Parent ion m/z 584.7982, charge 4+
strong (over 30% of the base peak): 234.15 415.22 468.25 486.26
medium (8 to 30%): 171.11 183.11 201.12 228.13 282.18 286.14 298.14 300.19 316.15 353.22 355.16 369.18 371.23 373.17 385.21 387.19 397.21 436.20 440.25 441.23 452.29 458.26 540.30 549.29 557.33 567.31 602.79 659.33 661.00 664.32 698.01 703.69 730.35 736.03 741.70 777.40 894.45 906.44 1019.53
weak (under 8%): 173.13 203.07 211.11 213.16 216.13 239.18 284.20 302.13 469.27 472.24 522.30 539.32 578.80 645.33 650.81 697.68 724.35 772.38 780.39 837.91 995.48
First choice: LNQGTERHLMHLELDISDSK (prob. 99%)
Modifications: none
Chemical formula: C98H162N30O34S
Monoisotopic mass: 2335.1590 Da
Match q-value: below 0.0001
Protein match: NADPH--cytochrome P450 reductase (Por, P37040)
Organism: Mus musculus
Observed mass: 2335.164 Da
Peak annotations: {"y2": 234.15, "y19(3+)": 741.70, "int DIS-H2O": 298.14, "int DIS": 316.15, "y7": 777.40, "y18(3+)": 703.69, "y8": 906.44, "y6": 664.32, "y17(3+)": 661.00, "y4": 436.20, "y5": 549.29, "y9": 1019.53, "b15(2+)": 894.45, "b11(2+)": 659.33, "b2": 228.13, "b13(2+)": 780.39, "b2-NH3": 211.11, "y10(2+)": 578.80, "b11-NH3(2+)": 650.81, "y2-H2O": 216.13}

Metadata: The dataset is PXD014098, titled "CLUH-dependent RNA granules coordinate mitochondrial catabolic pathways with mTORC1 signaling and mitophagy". Species of origin: Mus musculus. Proteolysis was carried out with trypsin. MS instrument: Q Exactive | fragmentation: HCD.